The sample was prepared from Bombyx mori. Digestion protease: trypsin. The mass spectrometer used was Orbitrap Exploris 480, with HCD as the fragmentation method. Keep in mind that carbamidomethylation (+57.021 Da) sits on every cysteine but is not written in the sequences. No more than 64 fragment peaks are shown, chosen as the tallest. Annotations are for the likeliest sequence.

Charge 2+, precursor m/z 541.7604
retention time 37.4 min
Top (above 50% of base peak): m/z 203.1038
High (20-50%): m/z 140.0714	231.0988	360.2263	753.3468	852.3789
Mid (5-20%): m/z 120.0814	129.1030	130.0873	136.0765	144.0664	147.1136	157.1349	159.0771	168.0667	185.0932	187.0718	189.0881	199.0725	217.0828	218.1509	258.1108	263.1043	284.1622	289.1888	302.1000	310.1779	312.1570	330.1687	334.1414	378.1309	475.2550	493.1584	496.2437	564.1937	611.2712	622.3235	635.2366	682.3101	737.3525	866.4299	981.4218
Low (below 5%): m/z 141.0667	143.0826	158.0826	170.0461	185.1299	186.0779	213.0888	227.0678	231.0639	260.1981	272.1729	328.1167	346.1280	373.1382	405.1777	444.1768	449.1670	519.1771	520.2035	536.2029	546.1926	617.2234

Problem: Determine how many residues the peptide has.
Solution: Residues: 10.

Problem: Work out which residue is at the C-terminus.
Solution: Lysine, symbol K.

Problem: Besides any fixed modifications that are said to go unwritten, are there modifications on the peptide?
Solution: Yes, deamidation on N6.

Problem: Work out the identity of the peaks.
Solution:
mz,ion
147.1136,y(1) +K
310.1779,y(2) +Y
496.2437,y(4) +GE
611.2712,y(5) +N[Deamidated]
682.3101,y(6) +A
753.3468,y(7) +A
866.4299,y(8) +I
217.0828,b(2) +DT
330.1687,b(3) +I
129.1030,y(1)-H2O
130.0873,y(1)-NH3
199.0725,b(2)-H2O
312.1570,b(3)-H2O
189.0881,a(2)
258.1108,int(AAN[Deamidated])
302.1000,int(N[Deamidated]GE)
373.1382,int(AN[Deamidated]GE)
136.0765,imm(Y)

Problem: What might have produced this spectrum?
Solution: DTIAAN[Deamidated]GEYK
Probability correct: 90%

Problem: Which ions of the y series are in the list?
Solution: y1, y2, y4, y5, y6, y7 and y8.

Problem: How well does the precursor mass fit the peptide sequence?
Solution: The calculated value is m/z 541.7537, and the resulting error is +12.4 ppm.